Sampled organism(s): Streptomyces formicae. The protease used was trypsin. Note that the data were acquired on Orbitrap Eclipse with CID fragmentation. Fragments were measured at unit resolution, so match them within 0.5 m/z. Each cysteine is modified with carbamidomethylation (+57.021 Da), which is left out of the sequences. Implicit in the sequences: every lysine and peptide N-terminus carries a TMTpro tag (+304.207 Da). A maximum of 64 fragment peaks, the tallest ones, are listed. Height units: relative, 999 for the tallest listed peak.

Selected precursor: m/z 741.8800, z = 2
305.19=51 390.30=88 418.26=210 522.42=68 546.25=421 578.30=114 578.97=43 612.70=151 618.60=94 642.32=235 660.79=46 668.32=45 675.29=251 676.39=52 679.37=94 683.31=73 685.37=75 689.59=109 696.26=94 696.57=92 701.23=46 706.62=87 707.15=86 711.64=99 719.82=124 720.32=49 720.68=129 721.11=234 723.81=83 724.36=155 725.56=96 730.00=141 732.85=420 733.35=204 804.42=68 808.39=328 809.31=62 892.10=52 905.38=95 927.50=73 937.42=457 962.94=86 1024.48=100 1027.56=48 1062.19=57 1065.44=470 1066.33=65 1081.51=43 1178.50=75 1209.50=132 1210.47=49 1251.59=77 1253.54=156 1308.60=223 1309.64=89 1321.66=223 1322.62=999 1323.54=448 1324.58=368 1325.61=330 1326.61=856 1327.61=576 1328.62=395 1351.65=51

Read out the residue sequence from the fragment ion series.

Precursor: m/z 741.8800; charge: 2+; neutral mass: 1481.745 Da.

From the C-terminus, the y series, with water plus one proton (19.018) as its origin:
y(n) 546.25: +527.23 = an open gap
y(n) 675.29: +129.04 = E
y(n) 804.42: +129.13 = E
y(n) 905.38: +100.96 = T
y(n) 1065.44: +160.06 = C(+57.02)
From the last y ion to the intact peptide (MH+): 417.31 = L/I with the terminal +304.21

From the N-terminus, the b series, with one proton (1.007) as its origin:
b1 418.26: +417.25 = L/I with the terminal +304.21
b2 578.30: +160.04 = C(+57.02)
b3 679.37: +101.07 = T
b4 808.39: +129.02 = E
b5 937.42: +129.03 = E
b6 1024.48: +87.06 = S
b7 1081.51: +57.03 = G
b8 1209.50: +127.99 = Q
b9 1308.60: +99.10 = V
Whole peptide (MH+, less water) minus the last b ion: 156.14 = R

The spectrum is assigned to LCTEESGQVR, calculated mass 1481.747 Da. The masses do not tell L from I, so that choice is not read from the ladders.

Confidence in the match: almost certain
Annotated peaks: 390.30 a1 | 418.26 b1 | 546.25 y5 | 578.30 b2 | 675.29 y6 | 676.39 y6 M+1 | 679.37 b3 | 732.85 precursor-H2O(2+) | 804.42 y7 | 808.39 b4 | 809.31 b4 M+1 | 905.38 y8 | 937.42 b5 | 1024.48 b6 | 1065.44 y9 | 1066.33 y9 M+1 | 1081.51 b7 | 1209.50 b8 | 1210.47 b8 M+1 | 1308.60 b9 | 1309.64 b9 M+1